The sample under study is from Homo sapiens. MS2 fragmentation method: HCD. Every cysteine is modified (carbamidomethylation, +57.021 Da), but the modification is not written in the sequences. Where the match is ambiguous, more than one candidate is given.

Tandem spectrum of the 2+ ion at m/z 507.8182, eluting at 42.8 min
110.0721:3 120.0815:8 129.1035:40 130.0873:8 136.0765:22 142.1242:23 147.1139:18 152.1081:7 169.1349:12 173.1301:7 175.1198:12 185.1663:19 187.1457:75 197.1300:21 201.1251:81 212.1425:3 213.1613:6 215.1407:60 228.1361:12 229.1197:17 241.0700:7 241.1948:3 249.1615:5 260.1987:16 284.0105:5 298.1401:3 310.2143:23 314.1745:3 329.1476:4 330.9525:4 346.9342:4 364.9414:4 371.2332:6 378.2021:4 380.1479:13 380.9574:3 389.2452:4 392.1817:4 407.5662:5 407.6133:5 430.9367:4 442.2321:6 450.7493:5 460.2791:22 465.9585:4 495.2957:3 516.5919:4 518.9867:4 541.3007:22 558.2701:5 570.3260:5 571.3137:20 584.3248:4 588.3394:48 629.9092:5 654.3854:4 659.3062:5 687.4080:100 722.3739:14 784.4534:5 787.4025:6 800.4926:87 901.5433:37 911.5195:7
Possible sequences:
1) LTIVQAEIK 99%
Mods: none; Formula: C46H83N11O14; Precursor mass error: +9.6 ppm; Bond coverage: 8 of 8; Protein match: Inhibitor of nuclear factor kappa-B kinase-interacting protein (IKBIP, Q70UQ0); Location: 329-337; Residues the ladder does not order: none
Identified fragments: 129.10: y1-H2O, 130.09: y1-NH3, 147.11: y1, 185.17: internal IV-CO, 187.15: a2, 197.13: b2-H2O, 213.16: internal IV, 215.14: b2, 228.14: internal VQ, 260.20: y2, 310.21: b3-H2O, 314.17: internal AEI, 329.15: internal QAE, 371.23: y3-H2O, 389.25: y3, 442.23: internal QAEI, 460.28: y4, 570.33: y5-H2O, 571.31: y5-NH3, 588.34: y5, 687.41: y6, 800.49: y7, 901.54: y8